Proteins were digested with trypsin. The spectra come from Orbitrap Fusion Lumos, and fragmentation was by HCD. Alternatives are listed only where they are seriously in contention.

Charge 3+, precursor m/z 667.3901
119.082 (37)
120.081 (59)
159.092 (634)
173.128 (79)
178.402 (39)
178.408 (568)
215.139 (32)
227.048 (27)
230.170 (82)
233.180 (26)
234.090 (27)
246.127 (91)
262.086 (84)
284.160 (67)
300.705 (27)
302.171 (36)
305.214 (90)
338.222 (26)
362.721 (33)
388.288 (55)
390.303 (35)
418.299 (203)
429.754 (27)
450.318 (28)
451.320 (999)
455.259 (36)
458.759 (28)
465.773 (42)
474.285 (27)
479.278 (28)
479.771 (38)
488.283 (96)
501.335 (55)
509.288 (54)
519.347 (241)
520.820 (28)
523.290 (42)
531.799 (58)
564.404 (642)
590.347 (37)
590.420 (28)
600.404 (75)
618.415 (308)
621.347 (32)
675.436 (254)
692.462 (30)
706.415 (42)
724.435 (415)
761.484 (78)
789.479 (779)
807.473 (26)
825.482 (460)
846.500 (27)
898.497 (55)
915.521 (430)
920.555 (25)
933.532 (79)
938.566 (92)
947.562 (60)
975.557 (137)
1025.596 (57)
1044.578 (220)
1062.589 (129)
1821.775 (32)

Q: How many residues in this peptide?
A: Length: 12 residues.

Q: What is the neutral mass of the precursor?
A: Computed: 1999.148 Da. Method: (m/z − 1.00728) × 3.

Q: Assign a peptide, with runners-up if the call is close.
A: [TMTpro]-LTVGNWSLTC[Carbamidomethyl]LK[TMTpro]
Conf.: secure
Other possibilities: none close

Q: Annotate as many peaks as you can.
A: 451.320 -> y1+; 564.404 -> y2+; 724.435 -> y3+; 362.721 -> y3++; 825.482 -> y4+; 938.566 -> y5+; 1025.596 -> y6+; 418.299 -> b1+; 519.347 -> b2+; 618.415 -> b3+; 675.436 -> b4+; 789.479 -> b5+; 975.557 -> b6+; 1062.589 -> b7+; 807.473 -> y4-H2O+; 920.555 -> y5-H2O+; 501.335 -> b2-H2O+; 600.404 -> b3-H2O+; 1044.578 -> b7-H2O+; 390.303 -> a1+; 590.420 -> a3+; 761.484 -> a5+; 947.562 -> a6+; 215.139 -> internal LT; 234.090 -> internal TC[Carbamidomethyl]-CO; 262.086 -> internal TC[Carbamidomethyl]; 284.160 -> internal SLT-H2O; 302.171 -> internal SLT; 159.092 -> imm W; 305.214 -> cleaved tag

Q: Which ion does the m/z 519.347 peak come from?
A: The ion b2+ accounts for m/z 519.347: the first 2 residues (LT), charge 1+.

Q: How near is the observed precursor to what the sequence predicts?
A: We calculate m/z 667.3880, so the error is +3.2 ppm.